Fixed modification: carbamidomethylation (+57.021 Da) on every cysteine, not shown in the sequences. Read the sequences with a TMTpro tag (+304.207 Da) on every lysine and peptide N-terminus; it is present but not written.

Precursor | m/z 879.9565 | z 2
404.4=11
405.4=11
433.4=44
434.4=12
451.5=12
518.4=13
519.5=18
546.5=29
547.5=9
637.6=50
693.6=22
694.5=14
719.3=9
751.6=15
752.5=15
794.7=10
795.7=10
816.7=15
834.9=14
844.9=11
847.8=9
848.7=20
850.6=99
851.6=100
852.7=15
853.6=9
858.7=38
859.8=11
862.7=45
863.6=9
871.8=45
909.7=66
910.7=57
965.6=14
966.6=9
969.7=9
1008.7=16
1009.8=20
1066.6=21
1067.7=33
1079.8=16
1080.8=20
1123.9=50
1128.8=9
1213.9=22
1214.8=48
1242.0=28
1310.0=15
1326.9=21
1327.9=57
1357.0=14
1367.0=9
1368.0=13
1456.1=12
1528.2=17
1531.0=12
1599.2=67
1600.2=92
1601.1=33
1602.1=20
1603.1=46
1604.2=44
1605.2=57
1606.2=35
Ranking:
- QLFTDVATGEMSR, probability 0.99
Modifications: only the fixed ones | Chemical formula: C69[13C]7H124N18[15N]2O25S | Monoisotopic mass: 1757.8943 Da | Precursor error: +2.4 ppm | Share of listed intensity explained: 23% | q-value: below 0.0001 | From protein: Tetratricopeptide repeat protein 27 (TTC27, Q6P3X3) | Precursor neutral mass: 1757.898 Da
Fragment annotation: 433.4 [b1]; 434.4 [b1 isotope]; 518.4 [a2]; 546.5 [b2]; 547.5 [b2 isotope]; 693.6 [b3]; 751.6 [y7]; 794.7 [b4]; 850.6 [y8]; 909.7 [b5]; 965.6 [y9]; 966.6 [y9 isotope]; 1008.7 [b6]; 1066.6 [y10]; 1079.8 [b7]

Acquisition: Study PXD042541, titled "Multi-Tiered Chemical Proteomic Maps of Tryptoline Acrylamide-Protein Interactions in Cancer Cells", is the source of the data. Material from Homo sapiens was analysed. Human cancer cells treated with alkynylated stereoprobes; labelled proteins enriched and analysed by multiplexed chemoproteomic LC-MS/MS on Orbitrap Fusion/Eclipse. Conditions of this sample: strain: Ramos; material: cells. The sample was digested using trypsin. The experiment used CID for fragmentation. Fragment masses are of low resolution, good to about 0.5 m/z.